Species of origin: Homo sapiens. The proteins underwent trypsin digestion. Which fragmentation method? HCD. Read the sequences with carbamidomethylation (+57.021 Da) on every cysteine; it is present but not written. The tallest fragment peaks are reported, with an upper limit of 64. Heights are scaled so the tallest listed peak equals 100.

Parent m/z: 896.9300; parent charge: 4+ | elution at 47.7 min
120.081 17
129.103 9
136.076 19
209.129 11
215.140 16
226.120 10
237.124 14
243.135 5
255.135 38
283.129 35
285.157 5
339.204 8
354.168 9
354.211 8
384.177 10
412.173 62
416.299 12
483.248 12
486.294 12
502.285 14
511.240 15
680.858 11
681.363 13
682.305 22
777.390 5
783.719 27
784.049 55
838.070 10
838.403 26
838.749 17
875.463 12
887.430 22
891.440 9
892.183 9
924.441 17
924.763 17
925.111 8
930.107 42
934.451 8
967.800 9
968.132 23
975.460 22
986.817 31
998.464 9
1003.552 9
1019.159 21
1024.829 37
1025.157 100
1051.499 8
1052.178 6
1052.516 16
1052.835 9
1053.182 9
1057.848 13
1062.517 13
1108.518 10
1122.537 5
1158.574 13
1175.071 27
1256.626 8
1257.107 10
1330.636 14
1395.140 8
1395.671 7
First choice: [+42.0106]-ELEVNGIEFYPQKEFDEDLEDKTENDKIR
Confidence: 90%
Modified residues: acetylation on the N-terminus
Formula: C157H238N38O58
Calculated monoisotopic mass: 3583.6842 Da
Mass error: +1.9 ppm
Cleavages seen: 13 of 28
Protein match: Neuronal-specific septin-3 (SEPTIN3, Q9UH03)
Observed mass: 3583.691 Da
Marked peaks: 1025.157 -> y25+++ isotope, 784.049 -> y19+++ isotope, 930.107 -> y22+++, 1024.829 -> y25+++, 986.817 -> y24+++, 783.719 -> y19+++, 1175.071 -> y19++, 838.403 -> y20+++ isotope, 968.132 -> y23+++ isotope, 136.076 -> imm. Y, 924.441 -> b15-H2O++, 120.081 -> imm. F, 502.285 -> y8++, 1057.848 -> y26+++, 1062.517 -> y17++, 681.363 -> y11++ isotope, 875.463 -> y7, 416.299 -> y3, 680.858 -> y11++, 838.070 -> y20+++, 998.464 -> y16++, 967.800 -> y23+++, 1003.552 -> y8, 1256.626 -> y20++, 285.157 -> int(NGI)